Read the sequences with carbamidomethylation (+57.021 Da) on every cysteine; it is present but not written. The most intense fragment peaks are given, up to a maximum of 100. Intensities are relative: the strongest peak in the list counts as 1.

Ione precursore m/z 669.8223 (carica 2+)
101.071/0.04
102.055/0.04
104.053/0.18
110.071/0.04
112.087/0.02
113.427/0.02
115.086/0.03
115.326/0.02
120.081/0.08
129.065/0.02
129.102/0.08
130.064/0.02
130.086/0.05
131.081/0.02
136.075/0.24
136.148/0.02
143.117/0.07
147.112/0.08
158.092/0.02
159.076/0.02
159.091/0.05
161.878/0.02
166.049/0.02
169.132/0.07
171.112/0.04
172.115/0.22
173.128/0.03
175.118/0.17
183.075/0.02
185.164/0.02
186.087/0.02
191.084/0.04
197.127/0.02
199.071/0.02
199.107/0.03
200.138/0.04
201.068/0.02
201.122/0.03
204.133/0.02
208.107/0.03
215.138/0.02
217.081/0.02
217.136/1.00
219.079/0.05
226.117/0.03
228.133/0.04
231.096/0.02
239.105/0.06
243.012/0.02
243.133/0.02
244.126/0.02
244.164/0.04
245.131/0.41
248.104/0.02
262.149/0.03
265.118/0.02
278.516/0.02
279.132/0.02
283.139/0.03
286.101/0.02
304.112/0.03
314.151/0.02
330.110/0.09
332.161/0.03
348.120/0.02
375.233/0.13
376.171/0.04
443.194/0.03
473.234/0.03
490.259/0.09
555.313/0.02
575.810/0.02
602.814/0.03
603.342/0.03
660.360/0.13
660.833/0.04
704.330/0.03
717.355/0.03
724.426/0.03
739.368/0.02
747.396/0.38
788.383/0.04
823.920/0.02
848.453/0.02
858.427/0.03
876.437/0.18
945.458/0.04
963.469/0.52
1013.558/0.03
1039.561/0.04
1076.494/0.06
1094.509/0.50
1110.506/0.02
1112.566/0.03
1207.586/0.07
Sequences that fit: {"MLMSESGIDLSR": "near certain, 99%"}
Monoisotopic mass: 1337.6319 Da
Error: -1.4 ppm
Share of listed intensity explained: 68%
Backbone bonds with an ion: 11 of 11
Stretches of unproven order: none
Identified fragments: 217.14 a2, 963.47 y9, 1094.51 y10, 245.13 b2, 747.40 y7, 104.05 immonium M, 876.44 y8, 175.12 y1, 660.36 y6, 375.23 y3, 490.26 y4, 330.11 int. MSE-H2O, 143.12 int. GI-CO, 1207.59 y11, 1076.49 y10-H2O, 219.08 int. MS, 945.46 y9-H2O, 171.11 int. GI, 376.17 b3, 102.06 immonium E, 191.08 int. MS-CO, 858.43 y8-H2O, 262.15 y2, 201.12 int. LS, 173.13 int. LS-CO, 473.23 y4-NH3, 603.34 y5, 332.16 int. LMS, 304.11 int. SES, 314.15 int. LMS-H2O, 201.07 int. MS-H2O, 286.10 int. SES-H2O, 199.07 int. SE-H2O, 217.08 int. SE, 112.09 immonium R-NH3, 158.09 y1-NH3, 348.12 int. MSE

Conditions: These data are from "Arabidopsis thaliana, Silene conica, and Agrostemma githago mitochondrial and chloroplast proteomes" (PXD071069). Experimental condition: organism: Arabidopsis thaliana; strain: Col-0; material: purified chloroplasts from rosette leaves; time: about 9 weeks after sowing; medium: potting mix, short day (10 h light); extract: PreOmics iST lysis, S-trap tryptic digest. The digesting enzyme was trypsin. Spectra from Q Exactive HF, fragmentation method HCD.